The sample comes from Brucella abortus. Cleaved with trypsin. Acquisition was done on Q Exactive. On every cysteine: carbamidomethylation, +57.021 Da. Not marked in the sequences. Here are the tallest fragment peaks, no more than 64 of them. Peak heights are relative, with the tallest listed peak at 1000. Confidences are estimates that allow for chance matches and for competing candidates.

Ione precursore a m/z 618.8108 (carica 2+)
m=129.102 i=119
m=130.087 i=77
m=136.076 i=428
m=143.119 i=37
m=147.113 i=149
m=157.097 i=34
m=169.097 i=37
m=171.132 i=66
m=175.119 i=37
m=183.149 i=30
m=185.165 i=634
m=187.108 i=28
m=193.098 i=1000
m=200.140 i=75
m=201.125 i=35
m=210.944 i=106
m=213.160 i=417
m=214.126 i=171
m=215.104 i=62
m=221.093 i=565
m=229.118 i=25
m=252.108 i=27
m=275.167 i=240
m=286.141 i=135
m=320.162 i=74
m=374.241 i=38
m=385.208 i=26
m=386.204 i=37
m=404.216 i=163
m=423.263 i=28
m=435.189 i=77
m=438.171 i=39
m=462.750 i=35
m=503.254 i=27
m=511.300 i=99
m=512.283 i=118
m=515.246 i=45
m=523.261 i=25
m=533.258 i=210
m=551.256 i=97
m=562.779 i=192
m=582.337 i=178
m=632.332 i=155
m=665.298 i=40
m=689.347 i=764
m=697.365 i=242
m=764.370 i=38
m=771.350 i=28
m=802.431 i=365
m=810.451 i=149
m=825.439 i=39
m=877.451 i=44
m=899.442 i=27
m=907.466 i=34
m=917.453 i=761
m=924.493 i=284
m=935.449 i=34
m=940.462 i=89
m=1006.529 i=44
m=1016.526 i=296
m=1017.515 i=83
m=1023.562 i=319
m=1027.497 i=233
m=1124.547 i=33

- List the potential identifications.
  #1 GYVDLGVEEGAK (prob. 0.99)

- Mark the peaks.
  129.102: y1-H2O
130.087: y1-NH3
136.076: immonium Y
147.113: y1
157.097: int(GV)
187.108: int(VD-CO)
193.098: a2
200.140: y2-H2O
201.125: y2-NH3
215.104: int(VD)
221.093: b2
229.118: int(DL)
286.141: int(DLG)
320.162: b3
385.208: int(VDLG)
386.204: y4-H2O
404.216: y4
435.189: b4
515.246: y5-H2O
533.258: y5
632.332: y6
689.347: y7
802.431: y8
899.442: y9-H2O
917.453: y9
1016.526: y10
Likely also present: LPSDTSVDYIK, 2+, precursor 619.32. Ions: y3 423.263, y7 825.439, y8 940.462, y9 1027.497, y10 1124.547